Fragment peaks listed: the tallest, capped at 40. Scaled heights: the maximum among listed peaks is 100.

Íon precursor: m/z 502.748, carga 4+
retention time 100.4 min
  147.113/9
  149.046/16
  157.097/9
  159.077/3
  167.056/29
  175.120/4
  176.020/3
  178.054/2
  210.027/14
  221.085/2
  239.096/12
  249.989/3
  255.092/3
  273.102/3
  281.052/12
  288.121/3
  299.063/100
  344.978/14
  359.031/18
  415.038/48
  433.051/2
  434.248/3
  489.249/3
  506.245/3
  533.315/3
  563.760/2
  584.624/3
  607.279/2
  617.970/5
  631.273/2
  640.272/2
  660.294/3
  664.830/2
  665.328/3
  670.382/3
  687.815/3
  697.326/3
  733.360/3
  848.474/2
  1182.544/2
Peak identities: 147.113 [y1], 157.097 [b2], 434.248 [y4], 489.249 [y9^2+], 533.315 [y5], 617.970 [y17^3+], 664.830 [y12^2+], 665.328 [y12^2+ M+1], 670.382 [y6], 733.360 [y13^2+]
Peptide: GVTGEVHHVDSGYHVVGMK [0.90]
Chemical formula: C87H134N26O27S
Explained intensity: 12%
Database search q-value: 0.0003
Order taken from the database: G1-V2, T3-V6, H8-D10, S11-Y13, V16-M18

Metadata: Proteins were digested with trypsin. Acquired on Q Exactive.